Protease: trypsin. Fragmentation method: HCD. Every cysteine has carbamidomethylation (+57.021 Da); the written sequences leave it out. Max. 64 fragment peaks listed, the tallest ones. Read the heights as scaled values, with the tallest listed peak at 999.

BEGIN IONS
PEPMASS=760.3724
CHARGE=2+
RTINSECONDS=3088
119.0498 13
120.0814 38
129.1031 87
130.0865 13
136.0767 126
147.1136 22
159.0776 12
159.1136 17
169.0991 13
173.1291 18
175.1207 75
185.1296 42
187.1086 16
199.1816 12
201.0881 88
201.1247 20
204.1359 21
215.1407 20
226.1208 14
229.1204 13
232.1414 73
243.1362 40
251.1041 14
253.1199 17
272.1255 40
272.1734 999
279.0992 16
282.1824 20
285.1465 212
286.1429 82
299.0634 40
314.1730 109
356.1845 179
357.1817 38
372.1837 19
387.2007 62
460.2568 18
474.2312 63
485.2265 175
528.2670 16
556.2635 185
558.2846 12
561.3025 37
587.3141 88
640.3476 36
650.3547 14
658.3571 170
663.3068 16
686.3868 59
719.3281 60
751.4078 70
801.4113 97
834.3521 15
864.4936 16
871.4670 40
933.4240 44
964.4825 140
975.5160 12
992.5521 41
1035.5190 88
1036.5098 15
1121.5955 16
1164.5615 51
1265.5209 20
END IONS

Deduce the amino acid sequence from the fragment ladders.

With m/z 760.3724 and charge 2+, the precursor has a neutral mass of 1518.730 Da.

y-ion series, C-terminus onward, starting at 19.018 (water plus a proton):
y1 175.1207: +156.1029 = R
y2 272.1734: +97.0527 = P
y3 387.2007: +115.0273 = D
y4 474.2312: +87.0305 = S
y5 587.3141: +113.0829 = L/I
y6 686.3868: +99.0727 = V
y7 801.4113: +115.0245 = D
y8 964.4825: +163.0712 = Y
y9 1035.5190: +71.0365 = A
y10 1164.5615: +129.0425 = E
The gap from the last y ion to the whole peptide (MH+) is 355.18, which corresponds to residues not identified by this step

Take a proton (1.007) as the start and read the b series from the N-terminus:
b2 285.1465: +284.1392 = perhaps F + H (order unknown)
b3 356.1845: +71.0380 = A
b4 485.2265: +129.0420 = E
b5 556.2635: +71.0370 = A
b6 719.3281: +163.0646 = Y
b7 834.3521: +115.0240 = D
b8 933.4240: +99.0719 = V

Combined: [284.1392]AEAYDVLSDPR. These steps give only the mass of each gap. I and L are not distinguished.

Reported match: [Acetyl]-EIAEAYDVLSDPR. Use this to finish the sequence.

- [Acetyl]-EI: calculated 284.137, observed 284.1392
Total: 1518.720 Da calculated, 1518.730 Da from the precursor.

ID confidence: confident, 99%
Fragment ions:
175.1207: y1
272.1734: y2
387.2007: y3
474.2312: y4
587.3141: y5
686.3868: y6
801.4113: y7
964.4825: y8
1035.5190: y9
1164.5615: y10
285.1465: b2
356.1845: b3
485.2265: b4
556.2635: b5
719.3281: b6
834.3521: b7
933.4240: b8
528.2670: a5
173.1291: int. LS-CO
185.1296: int. IA
201.0881: int. AE
201.1247: int. LS
251.1041: int. YD-CO
272.1255: int. AEA
279.0992: int. YD
314.1730: int. IAE
136.0767: imm(Y)